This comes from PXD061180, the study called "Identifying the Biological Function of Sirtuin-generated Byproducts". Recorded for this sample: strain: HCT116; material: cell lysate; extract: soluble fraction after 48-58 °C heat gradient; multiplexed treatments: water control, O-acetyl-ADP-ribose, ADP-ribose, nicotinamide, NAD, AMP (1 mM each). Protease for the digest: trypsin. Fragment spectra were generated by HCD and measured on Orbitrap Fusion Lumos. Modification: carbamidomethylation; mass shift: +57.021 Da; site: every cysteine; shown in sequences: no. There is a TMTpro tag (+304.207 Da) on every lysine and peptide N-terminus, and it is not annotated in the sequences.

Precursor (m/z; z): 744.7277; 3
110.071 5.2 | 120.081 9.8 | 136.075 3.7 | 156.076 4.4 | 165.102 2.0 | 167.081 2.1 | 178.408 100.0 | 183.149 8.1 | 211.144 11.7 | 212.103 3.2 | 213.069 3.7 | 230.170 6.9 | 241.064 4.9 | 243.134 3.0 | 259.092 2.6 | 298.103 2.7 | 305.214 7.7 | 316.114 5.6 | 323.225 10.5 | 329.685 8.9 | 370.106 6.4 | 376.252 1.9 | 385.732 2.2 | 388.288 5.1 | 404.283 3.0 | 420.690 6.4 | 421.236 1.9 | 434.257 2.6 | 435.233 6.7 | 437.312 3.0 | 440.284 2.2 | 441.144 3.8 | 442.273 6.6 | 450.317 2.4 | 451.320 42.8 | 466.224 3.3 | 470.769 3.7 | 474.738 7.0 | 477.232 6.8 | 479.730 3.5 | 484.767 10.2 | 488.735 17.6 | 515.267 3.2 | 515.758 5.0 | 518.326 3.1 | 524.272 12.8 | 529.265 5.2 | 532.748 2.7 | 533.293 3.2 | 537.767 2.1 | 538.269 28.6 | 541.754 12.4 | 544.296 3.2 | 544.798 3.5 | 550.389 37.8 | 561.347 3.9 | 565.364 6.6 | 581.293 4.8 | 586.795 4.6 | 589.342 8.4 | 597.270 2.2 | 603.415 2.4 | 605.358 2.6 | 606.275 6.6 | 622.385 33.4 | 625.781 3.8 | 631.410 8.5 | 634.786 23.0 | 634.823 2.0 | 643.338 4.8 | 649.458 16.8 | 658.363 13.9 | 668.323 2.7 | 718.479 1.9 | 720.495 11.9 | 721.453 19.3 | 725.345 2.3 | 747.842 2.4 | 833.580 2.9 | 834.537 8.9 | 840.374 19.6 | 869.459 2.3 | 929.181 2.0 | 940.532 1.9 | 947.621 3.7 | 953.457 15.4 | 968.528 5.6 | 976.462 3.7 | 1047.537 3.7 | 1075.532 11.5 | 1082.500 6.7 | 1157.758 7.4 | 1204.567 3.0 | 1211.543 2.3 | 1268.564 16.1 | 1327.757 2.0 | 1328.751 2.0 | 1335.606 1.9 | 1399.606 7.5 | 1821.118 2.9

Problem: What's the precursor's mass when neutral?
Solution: Multiplying (m/z − 1.00728) by 3 gives a neutral mass of 2231.161 Da.

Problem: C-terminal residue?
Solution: Lysine, K.

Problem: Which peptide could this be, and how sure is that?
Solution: EM(ox)SGDLEEGMLAVVK
How sure: 99%

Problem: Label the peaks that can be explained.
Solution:
- 451.320: y1
- 550.389: y2
- 649.458: y3
- 720.495: y4
- 833.580: y5
- 434.257: b1
- 581.293: b2
- 668.323: b3
- 725.345: b4
- 840.374: b5
- 953.457: b6
- 1082.500: b7
- 1211.543: b8
- 1268.564: b9
- 1399.606: b10
- 1204.567: b9-CH4SO
- 1335.606: b10-CH4SO
- 298.103: internal EEG-H2O
- 316.114: internal EEG
- 305.214: cleaved tag